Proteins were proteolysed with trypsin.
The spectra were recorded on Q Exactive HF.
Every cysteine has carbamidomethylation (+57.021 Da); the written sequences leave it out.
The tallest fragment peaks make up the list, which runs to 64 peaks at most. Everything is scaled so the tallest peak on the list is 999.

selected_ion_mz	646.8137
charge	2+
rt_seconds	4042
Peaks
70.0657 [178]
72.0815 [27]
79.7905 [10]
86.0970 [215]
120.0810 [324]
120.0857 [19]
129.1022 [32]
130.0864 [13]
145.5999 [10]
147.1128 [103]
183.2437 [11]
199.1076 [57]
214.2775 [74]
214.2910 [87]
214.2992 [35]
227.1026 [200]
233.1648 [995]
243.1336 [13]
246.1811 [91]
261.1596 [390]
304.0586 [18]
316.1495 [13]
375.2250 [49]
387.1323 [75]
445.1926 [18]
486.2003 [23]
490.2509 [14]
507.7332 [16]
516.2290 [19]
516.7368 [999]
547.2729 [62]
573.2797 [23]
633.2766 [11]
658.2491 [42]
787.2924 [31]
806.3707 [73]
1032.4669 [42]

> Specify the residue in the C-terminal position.
Lysine (K).

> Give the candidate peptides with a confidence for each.
FLPECVGDEVK
Posterior probability: 99%
Other candidates: none

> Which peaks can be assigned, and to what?
516.7368 (y9++) | 233.1648 (a2) | 261.1596 (b2) | 120.0810 (imm. F) | 86.0970 (imm. L/I) | 227.1026 (internal PE) | 70.0657 (imm. P) | 147.1128 (y1) | 246.1811 (y2) | 387.1323 (internal PEC) | 806.3707 (y7) | 547.2729 (y5) | 199.1076 (internal PE-CO) | 375.2250 (y3) | 1032.4669 (y9) | 658.2491 (internal PECVGD) | 129.1022 (y1-H2O) | 72.0815 (imm. V) | 573.2797 (y10++) | 486.2003 (internal PECV) | 507.7332 (y9-H2O++) | 490.2509 (y4) | 130.0864 (y1-NH3)

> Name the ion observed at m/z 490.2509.
m/z 490.2509 is identified as y4, representing the last 4 residues (DEVK), charge 1+.

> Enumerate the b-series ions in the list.
b2.

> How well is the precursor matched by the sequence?
Referenced to the computed m/z of 646.8132, the error is +0.8 ppm.

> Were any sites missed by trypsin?
Missed sites: 0.